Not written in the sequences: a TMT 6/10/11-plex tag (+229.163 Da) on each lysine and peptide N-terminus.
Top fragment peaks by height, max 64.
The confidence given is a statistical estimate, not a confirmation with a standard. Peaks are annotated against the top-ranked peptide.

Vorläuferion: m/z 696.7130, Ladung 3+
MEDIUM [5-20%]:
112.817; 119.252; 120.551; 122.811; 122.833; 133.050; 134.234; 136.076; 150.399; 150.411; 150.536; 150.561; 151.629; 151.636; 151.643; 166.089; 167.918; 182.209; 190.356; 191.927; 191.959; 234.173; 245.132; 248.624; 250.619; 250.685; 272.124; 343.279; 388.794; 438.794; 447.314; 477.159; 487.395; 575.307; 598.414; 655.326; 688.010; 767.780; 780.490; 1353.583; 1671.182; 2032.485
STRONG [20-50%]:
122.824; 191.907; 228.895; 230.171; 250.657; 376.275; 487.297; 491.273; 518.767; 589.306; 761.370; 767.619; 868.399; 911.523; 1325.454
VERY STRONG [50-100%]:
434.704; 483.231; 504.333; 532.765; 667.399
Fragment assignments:
y1 376.275
y2 447.314
y3 504.333
y4 667.399
y5 780.490
y6 911.523
b5 868.399
b5++ 434.704
b6++ 483.231
b7++ 532.765
b8++ 589.306
internal IM 245.132
imm. Y 136.076
tag ion 230.171
Leading candidate: EHEQDPVIMLYGAK
Assignment confidence: 99%
Competing matches: n/a
Chemical formula: C88[13C]8H152N20[15N]2O27S
Calculated monoisotopic mass: 2087.1127 Da
Precursor error: +2.1 ppm
Bond coverage: 9 of 13
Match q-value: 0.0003
Residues the ladder does not order: E1-D5

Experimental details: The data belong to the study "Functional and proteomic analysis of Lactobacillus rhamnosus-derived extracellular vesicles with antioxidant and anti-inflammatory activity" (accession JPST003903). Sample species: Lacticaseibacillus rhamnosus. Vesicles lysed in 8 M urea, reduced with DTT, alkylated with iodoacetamide, trypsin digested, C18 desalted, TMT 6-plex labelled and pooled; nano-LC on PepMap C18 50 cm, 180 min gradient, Orbitrap Exploris 480. Sample details: strain: BS-Pro-8 (KCTC 15876BP); material: bacterial vesicles (extracellular vesicles and cell-derived vesicles, pooled); method: TMT 6-plex, nano-LC C18, Orbitrap Exploris 480; tmt channels: extracellular vesicles and cell-derived vesicles. Peptides were generated by digestion with trypsin. Fragmentation was done with HCD.